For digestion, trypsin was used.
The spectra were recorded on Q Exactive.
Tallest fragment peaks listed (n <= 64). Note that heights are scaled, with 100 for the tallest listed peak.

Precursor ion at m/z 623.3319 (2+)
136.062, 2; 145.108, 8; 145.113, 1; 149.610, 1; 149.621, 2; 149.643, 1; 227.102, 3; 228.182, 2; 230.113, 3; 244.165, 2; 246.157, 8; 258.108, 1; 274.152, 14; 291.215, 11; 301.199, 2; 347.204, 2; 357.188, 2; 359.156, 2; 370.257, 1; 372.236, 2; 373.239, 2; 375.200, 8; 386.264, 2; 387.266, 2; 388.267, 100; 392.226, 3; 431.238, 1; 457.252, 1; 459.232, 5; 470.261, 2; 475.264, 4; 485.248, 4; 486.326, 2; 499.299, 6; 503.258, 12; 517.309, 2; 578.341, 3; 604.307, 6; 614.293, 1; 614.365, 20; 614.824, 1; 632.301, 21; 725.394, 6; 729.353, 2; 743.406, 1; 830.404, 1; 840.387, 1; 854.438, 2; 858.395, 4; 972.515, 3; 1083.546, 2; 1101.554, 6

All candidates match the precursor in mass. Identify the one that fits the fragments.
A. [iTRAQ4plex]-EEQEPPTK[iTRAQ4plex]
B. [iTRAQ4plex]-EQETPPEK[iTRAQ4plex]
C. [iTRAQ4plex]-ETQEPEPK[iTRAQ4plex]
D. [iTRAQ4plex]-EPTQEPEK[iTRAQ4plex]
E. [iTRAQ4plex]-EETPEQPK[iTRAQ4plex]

Choice C, [iTRAQ4plex]-ETQEPEPK[iTRAQ4plex]. Count of matched b and y ions: 3 for A, 7 for B, 12 for C, 5 for D and 5 for E.

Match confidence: 99%
Peak assignments:
145.108	intact tag
227.102	internal EP
230.113	internal TQ
246.157	a1
258.108	internal QE
274.152	b1
291.215	y1
347.204	a2
357.188	b2-18
359.156	internal TQE
370.257	y2-18
375.200	b2
388.267	y2
475.264	a3
485.248	b3-18
499.299	y3-18
503.258	b3
517.309	y3
604.307	a4
614.293	b4-18
614.365	y4
614.824	precursor-17^2
632.301	b4
725.394	y5-18
729.353	b5
743.406	y5
830.404	a6
840.387	b6-18
854.438	y6-17
858.395	b6
972.515	y7